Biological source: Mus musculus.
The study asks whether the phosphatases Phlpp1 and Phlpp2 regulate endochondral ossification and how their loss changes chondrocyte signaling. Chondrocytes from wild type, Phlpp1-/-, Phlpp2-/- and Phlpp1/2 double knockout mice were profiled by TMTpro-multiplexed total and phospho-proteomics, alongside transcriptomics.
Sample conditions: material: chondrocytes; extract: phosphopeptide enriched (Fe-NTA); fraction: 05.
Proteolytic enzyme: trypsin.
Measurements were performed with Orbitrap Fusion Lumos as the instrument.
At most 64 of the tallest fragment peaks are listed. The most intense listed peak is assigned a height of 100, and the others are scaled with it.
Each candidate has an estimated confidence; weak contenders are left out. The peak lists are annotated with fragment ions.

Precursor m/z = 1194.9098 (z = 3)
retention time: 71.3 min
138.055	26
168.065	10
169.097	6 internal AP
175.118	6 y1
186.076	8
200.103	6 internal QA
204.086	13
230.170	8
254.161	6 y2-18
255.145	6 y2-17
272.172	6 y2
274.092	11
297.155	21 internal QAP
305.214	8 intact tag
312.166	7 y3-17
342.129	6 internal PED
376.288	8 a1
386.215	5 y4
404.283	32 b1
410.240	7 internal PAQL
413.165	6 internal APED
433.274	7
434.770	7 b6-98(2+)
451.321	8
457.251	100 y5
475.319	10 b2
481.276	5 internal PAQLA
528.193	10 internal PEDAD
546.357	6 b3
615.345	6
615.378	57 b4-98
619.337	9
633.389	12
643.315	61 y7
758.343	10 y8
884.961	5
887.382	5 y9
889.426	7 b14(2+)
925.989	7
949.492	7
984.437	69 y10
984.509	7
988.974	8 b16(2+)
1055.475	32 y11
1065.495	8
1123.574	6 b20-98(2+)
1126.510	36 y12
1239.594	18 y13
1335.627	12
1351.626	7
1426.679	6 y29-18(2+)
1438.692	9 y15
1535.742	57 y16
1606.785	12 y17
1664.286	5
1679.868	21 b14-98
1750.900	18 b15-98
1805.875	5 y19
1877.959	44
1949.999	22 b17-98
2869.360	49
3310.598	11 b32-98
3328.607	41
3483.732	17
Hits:
#1 (tmtpro)-VAAS(ph)PRPGAEEQAEAQAPAQLAAPEDADAGGPR, 0.99
Backbone bonds with an ion: 18 of 32
Protein: General transcription factor 3C polypeptide 1 (Gtf3c1, Q8K284)
Location: 1887-1919
Organism: Mus musculus